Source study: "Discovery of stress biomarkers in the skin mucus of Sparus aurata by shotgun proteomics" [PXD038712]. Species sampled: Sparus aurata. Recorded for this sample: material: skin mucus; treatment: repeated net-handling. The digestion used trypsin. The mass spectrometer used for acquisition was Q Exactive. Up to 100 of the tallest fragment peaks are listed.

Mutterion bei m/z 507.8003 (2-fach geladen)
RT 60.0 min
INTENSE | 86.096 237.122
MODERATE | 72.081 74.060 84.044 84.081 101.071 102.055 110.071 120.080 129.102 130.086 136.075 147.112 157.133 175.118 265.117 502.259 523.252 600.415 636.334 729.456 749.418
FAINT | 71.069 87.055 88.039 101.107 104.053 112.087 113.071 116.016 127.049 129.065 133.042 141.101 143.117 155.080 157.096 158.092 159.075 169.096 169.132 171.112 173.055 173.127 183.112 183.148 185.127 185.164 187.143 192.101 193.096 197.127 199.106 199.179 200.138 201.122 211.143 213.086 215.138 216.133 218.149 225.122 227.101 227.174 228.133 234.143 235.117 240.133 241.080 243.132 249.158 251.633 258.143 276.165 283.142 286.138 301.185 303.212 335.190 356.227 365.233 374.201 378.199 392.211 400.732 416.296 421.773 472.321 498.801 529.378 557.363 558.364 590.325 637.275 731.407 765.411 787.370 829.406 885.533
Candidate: GDLEALIRK
Estimated probability: 99%
Modifications: none
Chemical formula: C44H79N13O14
Backbone bonds with an ion: 7 of 8
Taxon: Sparus aurata
Neutral mass: 1013.586 Da
Order taken from the database: G1-D2
Peak labels: {"immonium E-H2O": 84.044, "immonium K-NH3": 84.081, "immonium L/I": 86.096, "immonium D": 88.039, "immonium K": 101.107, "immonium E": 102.055, "immonium R-NH3": 112.087, "y1-H2O": 129.102, "y1-NH3": 130.086, "y1": 147.112, "b2": 173.055, "a3": 258.143, "b3": 286.138, "y2": 303.212, "y6-H2O++": 356.227, "y6++": 365.233, "y3": 416.296, "y7++": 421.773, "y4": 529.378, "y5": 600.415, "y6": 729.456}